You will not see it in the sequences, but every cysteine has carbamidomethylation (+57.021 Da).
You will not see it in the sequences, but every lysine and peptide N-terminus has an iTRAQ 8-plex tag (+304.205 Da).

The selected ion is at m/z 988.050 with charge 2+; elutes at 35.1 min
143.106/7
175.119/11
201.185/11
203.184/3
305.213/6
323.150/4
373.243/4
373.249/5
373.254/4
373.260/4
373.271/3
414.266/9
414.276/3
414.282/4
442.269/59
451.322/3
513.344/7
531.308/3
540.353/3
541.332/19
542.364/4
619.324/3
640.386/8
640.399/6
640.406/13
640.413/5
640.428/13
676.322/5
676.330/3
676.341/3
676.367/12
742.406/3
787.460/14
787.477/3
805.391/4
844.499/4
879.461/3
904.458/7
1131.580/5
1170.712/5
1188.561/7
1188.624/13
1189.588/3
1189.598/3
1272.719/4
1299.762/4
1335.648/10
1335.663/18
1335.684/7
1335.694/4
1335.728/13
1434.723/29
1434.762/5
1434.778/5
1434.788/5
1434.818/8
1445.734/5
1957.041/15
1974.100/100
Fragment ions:
y1: 175.119
cleaved tag: 305.213
y3: 373.254
a1: 414.276
b1: 442.269
a2: 513.344
b2: 541.332
y5: 619.324
b3: 640.406
y6: 676.341
b4: 787.477
y7: 805.391
b5: 844.499
y8: 904.458
y10: 1131.580
b8: 1170.712
y11: 1188.624
b9: 1299.762
y12: 1335.663
y13: 1434.723
Potential peptides: {"HVVFGQVVEGMDVVR": 0.99}
PTMs: only the fixed ones; Matched intensity: 40%; Bond coverage: 11 of 14; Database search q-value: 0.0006; From protein: Peptidyl-prolyl cis-trans isomerase (Ahy_A09g041385, A0A445BCL3); Protein positions: 133-147; Protein's organism: Arachis hypogaea; Order not fixed by the main ion series: Q6-V7, M11-D12

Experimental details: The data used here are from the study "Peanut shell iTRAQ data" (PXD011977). The sample is from Arachis hypogaea. Recorded for this sample: run type: fraction series; material: shell; extract: high-pH reversed-phase peptide fraction; itraq channels: mixed treatment conditions. Proteins were digested with trypsin. The mass spectrometer used for acquisition was TripleTOF 5600.